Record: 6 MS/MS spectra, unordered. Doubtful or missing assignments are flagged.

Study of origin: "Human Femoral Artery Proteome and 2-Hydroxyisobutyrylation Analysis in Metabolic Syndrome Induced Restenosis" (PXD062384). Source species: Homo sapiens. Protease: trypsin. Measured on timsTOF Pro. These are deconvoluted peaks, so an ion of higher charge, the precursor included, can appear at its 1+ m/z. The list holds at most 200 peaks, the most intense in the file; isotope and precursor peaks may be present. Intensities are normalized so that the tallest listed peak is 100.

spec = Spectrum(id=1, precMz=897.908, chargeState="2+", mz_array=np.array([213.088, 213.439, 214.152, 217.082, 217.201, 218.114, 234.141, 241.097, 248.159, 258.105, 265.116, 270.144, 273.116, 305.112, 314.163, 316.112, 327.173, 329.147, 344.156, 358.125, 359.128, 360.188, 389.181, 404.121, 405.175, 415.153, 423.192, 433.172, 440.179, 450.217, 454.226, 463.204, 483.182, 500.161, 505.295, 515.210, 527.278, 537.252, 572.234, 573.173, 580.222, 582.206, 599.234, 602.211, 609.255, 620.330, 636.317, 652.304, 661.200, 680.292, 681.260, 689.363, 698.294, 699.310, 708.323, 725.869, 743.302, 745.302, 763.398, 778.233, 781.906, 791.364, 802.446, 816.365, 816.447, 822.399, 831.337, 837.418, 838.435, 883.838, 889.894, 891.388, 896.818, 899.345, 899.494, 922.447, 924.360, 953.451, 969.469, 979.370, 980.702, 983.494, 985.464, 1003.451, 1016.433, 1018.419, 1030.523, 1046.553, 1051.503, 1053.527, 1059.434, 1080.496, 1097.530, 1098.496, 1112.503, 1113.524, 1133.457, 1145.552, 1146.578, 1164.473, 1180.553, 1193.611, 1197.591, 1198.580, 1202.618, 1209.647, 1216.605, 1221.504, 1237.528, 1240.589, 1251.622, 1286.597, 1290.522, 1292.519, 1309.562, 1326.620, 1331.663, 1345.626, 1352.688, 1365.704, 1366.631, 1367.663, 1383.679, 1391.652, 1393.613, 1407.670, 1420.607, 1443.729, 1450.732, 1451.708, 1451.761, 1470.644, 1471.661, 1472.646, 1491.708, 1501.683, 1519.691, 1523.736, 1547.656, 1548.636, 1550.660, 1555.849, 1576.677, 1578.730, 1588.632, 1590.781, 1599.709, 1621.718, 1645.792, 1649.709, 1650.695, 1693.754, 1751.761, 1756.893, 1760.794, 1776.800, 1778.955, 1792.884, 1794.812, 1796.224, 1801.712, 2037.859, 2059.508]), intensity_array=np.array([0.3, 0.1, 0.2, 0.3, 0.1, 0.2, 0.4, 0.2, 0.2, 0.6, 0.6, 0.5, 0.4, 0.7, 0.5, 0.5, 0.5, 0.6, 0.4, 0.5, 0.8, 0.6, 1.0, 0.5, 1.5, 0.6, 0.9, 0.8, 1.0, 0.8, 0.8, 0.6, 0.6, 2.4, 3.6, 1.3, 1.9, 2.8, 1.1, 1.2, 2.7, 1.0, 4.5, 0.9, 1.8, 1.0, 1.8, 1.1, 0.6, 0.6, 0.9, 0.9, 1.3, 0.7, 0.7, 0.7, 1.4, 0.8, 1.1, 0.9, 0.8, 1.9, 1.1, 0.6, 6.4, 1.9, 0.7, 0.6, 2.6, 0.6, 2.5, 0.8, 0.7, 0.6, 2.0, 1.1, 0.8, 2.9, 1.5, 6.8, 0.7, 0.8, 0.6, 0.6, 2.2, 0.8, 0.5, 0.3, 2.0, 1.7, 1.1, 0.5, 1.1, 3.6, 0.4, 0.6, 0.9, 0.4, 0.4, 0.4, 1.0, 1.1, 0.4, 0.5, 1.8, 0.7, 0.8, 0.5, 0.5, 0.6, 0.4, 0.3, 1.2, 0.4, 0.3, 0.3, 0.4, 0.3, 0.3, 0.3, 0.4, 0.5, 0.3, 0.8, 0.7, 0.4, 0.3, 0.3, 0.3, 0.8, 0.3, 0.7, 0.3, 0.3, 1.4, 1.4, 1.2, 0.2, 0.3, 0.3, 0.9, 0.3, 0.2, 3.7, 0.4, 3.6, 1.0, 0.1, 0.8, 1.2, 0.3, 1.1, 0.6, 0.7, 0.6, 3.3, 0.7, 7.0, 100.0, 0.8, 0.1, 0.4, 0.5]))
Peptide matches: unknown

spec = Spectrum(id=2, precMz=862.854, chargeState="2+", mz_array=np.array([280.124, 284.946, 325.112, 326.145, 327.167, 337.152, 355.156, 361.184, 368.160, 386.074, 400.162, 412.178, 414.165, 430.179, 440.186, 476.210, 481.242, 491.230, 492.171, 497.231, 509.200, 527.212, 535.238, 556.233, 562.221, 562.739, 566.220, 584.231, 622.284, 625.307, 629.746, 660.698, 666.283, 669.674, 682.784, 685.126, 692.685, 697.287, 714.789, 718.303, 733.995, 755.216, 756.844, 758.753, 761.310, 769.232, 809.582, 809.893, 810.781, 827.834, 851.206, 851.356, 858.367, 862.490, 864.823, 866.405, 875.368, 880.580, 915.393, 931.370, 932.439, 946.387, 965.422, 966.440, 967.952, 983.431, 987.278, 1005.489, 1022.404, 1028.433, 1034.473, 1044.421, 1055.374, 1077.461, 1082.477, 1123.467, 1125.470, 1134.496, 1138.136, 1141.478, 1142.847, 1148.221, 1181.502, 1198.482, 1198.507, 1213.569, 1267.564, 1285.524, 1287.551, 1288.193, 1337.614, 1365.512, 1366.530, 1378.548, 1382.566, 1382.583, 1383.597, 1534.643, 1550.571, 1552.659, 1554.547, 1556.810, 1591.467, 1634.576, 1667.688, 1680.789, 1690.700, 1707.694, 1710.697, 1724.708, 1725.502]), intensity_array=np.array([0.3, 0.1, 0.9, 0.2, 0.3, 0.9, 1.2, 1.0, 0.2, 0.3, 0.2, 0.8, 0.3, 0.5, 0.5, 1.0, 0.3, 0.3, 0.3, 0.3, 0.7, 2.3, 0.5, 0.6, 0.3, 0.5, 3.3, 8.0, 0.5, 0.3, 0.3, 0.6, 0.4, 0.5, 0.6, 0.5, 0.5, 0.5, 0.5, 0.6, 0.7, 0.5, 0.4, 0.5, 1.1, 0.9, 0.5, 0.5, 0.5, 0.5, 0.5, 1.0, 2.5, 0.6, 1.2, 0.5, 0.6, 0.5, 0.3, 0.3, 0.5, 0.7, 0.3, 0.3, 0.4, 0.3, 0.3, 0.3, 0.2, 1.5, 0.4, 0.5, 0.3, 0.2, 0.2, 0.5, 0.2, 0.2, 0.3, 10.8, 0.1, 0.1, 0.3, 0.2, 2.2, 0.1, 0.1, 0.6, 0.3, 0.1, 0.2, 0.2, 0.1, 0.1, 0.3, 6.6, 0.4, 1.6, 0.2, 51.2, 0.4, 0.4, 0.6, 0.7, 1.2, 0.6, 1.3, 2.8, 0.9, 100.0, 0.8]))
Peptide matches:
1. GDP[Oxidation]GPSGP[Oxidation]P[Oxidation]GPP[Oxidation]GDDGER - 65%
Peak labels: 1724.71 is precursor; 1552.66 is y16; 1141.48 is y11; 584.23 is b7; 1382.58 is y14; 566.22 is b7-H2O; 858.37 is y8; 527.21 is b6; 1198.51 is y12; 1534.64 is y16-H2O; 1028.43 is y10; 1667.69 is y17; 761.31 is y7; 361.18 is y3; 476.21 is y4; 325.11 is b4-H2O; 509.20 is b6-H2O; 946.39 is b11-H2O; 1285.52 is y13; 1123.47 is y11-H2O; 697.29 is b8; 1383.60 is y14 isotope; 915.39 is y9; 1077.46 is b12

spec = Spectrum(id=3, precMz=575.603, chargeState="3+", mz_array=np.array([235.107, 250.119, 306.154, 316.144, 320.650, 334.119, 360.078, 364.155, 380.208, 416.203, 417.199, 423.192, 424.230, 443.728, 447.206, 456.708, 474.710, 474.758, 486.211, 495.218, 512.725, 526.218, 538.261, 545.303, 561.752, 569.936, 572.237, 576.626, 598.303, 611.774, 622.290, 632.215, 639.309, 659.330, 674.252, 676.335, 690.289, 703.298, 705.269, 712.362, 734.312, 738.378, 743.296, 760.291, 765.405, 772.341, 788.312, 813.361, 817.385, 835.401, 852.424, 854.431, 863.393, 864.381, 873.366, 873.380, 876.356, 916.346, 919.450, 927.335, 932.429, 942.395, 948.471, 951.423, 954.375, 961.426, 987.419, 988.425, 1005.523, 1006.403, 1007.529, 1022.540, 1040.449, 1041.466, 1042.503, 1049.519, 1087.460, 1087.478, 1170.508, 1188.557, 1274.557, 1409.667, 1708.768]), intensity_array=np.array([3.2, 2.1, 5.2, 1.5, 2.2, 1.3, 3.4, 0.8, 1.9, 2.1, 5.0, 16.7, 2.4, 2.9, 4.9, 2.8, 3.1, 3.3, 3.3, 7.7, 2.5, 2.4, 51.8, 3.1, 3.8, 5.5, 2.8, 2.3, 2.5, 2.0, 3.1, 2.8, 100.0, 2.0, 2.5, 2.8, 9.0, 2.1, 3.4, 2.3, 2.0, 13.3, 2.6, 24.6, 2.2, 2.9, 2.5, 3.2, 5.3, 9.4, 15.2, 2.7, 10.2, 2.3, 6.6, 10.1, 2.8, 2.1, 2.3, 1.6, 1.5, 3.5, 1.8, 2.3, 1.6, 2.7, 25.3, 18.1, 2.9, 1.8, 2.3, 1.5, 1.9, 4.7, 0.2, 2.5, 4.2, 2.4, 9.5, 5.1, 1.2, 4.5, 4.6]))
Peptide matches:
1. VC[Cysteinyl]HLMGINVTDFTR - 85%
Mods: cysteinylation on C2 | Calculated mass: 1723.7844 Da | Explained intensity: 58%
Peak labels: 639.31 is y5; 538.26 is y4; 987.42 is b8; 760.29 is b6; 988.43 is b8 isotope; 852.42 is y7; 738.38 is y6; 873.38 is b7; 1170.51 is b10-NH3; 835.40 is y7-NH3; 569.94 is precursor-NH3+++; 360.08 is C[Cysteinyl]H internal; 813.36 is y13++; 622.29 is y5-NH3; 572.24 is b4; 948.47 is y8-NH3; 1022.54 is y9

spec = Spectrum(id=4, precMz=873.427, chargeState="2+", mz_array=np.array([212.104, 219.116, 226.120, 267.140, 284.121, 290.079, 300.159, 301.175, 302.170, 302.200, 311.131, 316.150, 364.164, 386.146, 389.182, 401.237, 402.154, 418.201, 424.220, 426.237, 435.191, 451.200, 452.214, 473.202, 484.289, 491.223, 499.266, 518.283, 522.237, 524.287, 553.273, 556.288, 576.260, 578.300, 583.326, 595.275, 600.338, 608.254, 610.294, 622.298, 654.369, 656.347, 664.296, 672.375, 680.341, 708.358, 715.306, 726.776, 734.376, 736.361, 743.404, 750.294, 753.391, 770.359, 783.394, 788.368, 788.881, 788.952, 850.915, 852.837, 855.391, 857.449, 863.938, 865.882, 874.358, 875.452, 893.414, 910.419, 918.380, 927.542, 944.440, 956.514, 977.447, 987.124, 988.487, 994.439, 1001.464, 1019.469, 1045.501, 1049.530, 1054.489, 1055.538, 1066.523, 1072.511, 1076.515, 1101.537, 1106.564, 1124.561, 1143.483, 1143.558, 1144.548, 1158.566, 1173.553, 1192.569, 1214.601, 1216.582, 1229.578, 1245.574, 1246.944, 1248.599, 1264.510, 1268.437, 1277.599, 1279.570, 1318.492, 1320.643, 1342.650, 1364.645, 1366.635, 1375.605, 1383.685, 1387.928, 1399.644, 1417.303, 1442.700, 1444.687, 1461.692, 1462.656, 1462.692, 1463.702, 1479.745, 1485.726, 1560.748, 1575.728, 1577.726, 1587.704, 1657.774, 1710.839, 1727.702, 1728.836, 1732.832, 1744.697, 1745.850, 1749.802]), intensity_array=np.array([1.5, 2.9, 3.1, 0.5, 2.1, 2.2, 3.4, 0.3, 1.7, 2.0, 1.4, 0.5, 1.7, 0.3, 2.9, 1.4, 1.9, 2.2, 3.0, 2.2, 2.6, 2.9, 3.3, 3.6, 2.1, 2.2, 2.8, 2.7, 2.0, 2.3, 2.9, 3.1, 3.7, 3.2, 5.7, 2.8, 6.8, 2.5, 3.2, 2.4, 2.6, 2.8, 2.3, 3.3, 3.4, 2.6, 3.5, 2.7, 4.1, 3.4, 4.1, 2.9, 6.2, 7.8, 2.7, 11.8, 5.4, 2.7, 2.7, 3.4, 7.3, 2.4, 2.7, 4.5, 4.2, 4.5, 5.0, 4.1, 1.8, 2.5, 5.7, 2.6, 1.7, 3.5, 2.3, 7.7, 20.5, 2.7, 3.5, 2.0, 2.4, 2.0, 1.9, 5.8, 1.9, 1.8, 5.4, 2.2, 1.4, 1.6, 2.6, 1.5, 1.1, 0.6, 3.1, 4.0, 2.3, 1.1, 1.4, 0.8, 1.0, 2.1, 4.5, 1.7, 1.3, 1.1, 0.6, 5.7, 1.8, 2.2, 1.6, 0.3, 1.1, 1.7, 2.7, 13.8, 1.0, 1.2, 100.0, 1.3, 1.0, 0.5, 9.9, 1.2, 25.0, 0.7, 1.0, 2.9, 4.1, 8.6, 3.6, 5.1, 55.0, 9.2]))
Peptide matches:
1. VANPSGNLT[Dehydrated]ETYVQDR - 35%
Peak labels: 1745.85 is precursor; 1444.69 is y13-NH3; 788.37 is y14++; 753.39 is b8; 1364.65 is y12; 1106.56 is y9; 893.41 is y7-NH3; 1277.60 is y11; 910.42 is y7; 736.36 is b8-NH3; 680.34 is y5; 452.21 is b5-NH3; 499.27 is y4-H2O; 622.30 is b7-H2O; 1229.58 is b12; 418.20 is y3; 1066.52 is b11; 1575.73 is y14; 1461.69 is y13; 267.14 is b3-H2O

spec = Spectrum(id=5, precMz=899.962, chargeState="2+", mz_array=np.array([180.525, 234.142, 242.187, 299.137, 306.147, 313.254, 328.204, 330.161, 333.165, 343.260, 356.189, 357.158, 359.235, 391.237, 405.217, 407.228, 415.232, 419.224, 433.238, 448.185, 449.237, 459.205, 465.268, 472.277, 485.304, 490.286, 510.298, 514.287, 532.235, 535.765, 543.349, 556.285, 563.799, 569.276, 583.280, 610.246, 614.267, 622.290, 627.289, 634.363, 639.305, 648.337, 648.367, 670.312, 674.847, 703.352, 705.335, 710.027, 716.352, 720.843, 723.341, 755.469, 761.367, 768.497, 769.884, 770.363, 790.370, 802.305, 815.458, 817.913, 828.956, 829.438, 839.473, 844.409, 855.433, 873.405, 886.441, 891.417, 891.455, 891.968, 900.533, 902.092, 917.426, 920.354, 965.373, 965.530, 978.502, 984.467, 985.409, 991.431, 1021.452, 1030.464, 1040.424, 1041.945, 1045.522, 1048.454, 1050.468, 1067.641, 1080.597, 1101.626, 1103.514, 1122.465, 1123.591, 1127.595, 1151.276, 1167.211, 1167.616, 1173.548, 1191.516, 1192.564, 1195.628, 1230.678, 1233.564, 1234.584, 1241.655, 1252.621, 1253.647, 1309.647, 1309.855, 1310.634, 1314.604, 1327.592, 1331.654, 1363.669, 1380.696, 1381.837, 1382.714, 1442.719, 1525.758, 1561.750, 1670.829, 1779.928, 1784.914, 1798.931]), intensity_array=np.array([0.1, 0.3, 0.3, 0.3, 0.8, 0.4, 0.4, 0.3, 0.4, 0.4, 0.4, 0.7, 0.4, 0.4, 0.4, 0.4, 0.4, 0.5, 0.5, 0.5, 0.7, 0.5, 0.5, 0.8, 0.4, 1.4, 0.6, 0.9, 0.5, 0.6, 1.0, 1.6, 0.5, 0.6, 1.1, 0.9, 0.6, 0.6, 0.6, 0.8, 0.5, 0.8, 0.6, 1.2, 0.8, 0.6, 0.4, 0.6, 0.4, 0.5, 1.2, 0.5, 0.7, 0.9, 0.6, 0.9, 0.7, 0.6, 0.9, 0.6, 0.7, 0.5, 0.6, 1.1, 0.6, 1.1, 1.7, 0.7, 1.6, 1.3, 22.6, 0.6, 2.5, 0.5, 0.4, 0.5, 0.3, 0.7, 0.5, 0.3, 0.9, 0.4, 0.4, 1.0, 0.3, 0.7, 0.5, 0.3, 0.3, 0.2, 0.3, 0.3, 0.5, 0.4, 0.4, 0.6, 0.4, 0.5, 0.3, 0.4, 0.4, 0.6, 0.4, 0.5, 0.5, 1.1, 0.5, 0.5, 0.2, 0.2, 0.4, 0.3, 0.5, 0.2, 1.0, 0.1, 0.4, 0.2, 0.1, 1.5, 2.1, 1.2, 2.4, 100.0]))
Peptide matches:
1. AAYLQETGKPLDETLK + a sodium ion in place of a proton (+21.982 Da) (site open) - 40%
Peak labels: 1798.93 is precursor; 891.46 is precursor-NH3++; 490.29 is y4; 723.34 is y6-NH3; 1252.62 is y11; 1380.70 is y12; 770.36 is b14++; 306.15 is b3; 472.28 is y4-H2O; 761.37 is b14-H2O++; 855.43 is y15-H2O++; 817.91 is b15-H2O++; 627.29 is y5; 1123.59 is y10; 965.53 is y8; 419.22 is b4; 1309.65 is b12; 391.24 is a4; 242.19 is y2-H2O; 1363.67 is y12-NH3

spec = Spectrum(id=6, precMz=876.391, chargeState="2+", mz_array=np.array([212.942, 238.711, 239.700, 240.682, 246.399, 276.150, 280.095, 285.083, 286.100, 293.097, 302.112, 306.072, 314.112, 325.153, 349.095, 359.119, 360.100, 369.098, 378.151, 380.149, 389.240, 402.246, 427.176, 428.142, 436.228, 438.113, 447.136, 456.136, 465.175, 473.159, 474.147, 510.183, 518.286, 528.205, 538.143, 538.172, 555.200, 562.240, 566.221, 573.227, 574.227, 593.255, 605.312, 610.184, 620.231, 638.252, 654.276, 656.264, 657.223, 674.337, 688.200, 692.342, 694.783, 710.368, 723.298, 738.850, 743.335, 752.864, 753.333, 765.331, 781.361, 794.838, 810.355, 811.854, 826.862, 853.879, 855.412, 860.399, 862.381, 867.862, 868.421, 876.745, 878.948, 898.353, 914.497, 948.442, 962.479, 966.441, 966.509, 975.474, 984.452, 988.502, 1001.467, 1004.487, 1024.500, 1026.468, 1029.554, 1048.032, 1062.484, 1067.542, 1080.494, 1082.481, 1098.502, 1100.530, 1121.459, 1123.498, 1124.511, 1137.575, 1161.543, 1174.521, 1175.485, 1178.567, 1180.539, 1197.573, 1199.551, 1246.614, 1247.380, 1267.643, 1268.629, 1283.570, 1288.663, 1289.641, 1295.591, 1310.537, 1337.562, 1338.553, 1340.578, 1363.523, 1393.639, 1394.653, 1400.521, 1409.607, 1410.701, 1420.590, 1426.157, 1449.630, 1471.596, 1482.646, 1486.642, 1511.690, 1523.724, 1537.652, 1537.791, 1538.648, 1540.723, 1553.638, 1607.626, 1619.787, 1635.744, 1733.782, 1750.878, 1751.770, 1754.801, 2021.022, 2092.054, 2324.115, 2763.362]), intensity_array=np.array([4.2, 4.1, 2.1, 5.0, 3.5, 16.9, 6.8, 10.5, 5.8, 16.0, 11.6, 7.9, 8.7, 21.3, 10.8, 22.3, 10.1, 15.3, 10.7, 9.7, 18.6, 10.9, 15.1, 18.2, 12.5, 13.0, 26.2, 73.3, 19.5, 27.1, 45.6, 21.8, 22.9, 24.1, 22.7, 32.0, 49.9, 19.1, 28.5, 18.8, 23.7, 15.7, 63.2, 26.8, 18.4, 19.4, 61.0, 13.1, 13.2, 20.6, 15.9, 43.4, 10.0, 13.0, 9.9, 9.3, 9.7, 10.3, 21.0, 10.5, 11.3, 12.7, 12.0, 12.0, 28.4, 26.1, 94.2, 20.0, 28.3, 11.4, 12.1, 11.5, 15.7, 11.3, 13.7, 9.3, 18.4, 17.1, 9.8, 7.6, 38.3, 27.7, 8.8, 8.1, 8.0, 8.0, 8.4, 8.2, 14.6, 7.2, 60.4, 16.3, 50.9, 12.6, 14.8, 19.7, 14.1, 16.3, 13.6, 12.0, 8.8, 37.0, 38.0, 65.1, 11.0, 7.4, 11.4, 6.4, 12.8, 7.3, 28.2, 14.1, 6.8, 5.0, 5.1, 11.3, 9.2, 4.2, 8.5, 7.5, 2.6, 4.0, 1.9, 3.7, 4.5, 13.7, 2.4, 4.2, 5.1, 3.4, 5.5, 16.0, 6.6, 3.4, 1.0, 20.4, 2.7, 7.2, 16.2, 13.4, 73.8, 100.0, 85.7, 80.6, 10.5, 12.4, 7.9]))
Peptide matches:
1. DNEN[Ammonia-loss]VVNEYSSELEK - 35%
Peak labels: 1751.77 is precursor; 855.41 is y7; 456.14 is b4; 1197.57 is y10; 605.31 is y5; 654.28 is b6; 1080.49 is y9-H2O; 1098.50 is y9; 555.20 is b5; 692.34 is y6; 984.45 is y8; 1180.54 is y10-NH3; 538.17 is b5-NH3; 518.29 is y4; 359.12 is b3; 753.33 is y13-NH3++; 674.34 is y6-H2O; 389.24 is y3; 428.14 is a4; 966.44 is y8-H2O; 276.15 is y2; 810.36 is y14-NH3++; 867.86 is precursor-NH3++; 1393.64 is y12; 1394.65 is y12 isotope; 1363.52 is b12